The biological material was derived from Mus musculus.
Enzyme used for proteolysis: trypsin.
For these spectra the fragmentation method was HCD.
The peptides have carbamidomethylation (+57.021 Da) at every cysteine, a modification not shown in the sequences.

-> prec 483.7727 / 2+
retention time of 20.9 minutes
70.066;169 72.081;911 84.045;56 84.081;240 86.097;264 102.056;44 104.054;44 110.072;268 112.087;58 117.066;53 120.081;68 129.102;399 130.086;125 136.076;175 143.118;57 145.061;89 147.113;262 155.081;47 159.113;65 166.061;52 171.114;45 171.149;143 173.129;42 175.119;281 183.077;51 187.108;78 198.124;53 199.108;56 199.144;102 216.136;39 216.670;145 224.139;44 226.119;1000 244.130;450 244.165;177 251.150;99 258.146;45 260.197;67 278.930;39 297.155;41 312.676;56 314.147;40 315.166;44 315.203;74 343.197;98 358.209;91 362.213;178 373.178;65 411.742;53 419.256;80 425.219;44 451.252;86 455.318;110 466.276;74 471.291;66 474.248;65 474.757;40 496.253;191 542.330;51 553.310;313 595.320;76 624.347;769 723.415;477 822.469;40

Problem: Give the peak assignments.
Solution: 147.113 y1 +K; 466.276 y3 +YR; 553.310 y4 +S; 624.347 y5 +A; 312.676 y5++; 723.415 y6 +V; 362.213 y6++; 411.742 y7++ +V; 145.061 b2 +GS; 244.130 b3 +V; 343.197 b4 +V; 129.102 y1-H2O; 130.086 y1-NH3; 226.119 b3-H2O; 117.066 a2; 216.136 a3; 315.203 a4; 143.118 VA-CO internal; 159.113 SV-CO internal; 171.114 VA internal; 171.149 VV-CO internal; 187.108 SV internal; 199.144 VV internal; 258.146 VAS internal; 72.081 Imm-V; 84.081 Imm-K-NH3; 112.087 Imm-R-NH3; 136.076 Imm-Y

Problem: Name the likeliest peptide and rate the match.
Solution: GSVVASYRK (prob. 0.99)

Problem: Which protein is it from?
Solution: Deaminated glutathione amidase (Nit1, Q8VDK1), residues 149 to 157.

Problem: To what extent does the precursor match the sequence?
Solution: +1.5 ppm, based on a calculated m/z of 483.7720.

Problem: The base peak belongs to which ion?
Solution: The peak at m/z 226.119 is the ion b3-H2O, which here means the first 3 residues (GSV), charge 1+ after loss of water.